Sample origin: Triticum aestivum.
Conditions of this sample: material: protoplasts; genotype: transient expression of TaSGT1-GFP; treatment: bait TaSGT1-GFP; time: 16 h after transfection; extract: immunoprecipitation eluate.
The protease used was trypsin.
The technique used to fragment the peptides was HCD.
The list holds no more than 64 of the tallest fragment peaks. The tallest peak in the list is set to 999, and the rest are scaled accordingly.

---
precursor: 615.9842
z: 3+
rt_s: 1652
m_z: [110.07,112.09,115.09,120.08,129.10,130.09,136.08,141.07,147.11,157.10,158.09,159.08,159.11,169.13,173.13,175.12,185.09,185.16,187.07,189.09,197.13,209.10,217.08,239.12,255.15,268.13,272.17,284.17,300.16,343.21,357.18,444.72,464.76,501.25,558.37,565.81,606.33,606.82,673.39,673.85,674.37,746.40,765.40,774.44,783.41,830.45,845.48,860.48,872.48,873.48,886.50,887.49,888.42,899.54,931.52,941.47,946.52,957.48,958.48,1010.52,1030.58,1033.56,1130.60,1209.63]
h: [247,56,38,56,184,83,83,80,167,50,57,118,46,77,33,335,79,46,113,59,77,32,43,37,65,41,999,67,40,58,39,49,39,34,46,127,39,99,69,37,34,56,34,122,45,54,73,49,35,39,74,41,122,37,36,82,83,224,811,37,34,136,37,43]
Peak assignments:
- 147.11: y1 +K
- 284.17: y2 +H
- 783.41: y6
- 1010.52: y8 +NL
- 1209.63: y10 +AQ
- 673.85: y11^2+ +H
- 830.45: y14^2+ +IVT
- 187.07: b2 +GE
- 300.16: b3 +I
- 129.10: y1-H2O
- 130.09: y1-NH3
- 765.40: y6-H2O
- 159.08: a2
- 110.07: Imm-H
Top candidate: GEIVTHAQNLEQELHK
Posterior probability: 99%
Formula: C79H128N24O27; Theoretical neutral mass: 1844.9381 Da; Precursor error: -4.0 ppm; Stretches of unproven order: G1-E2, V4-T5, A7-Q8, N9-L10, E11-L14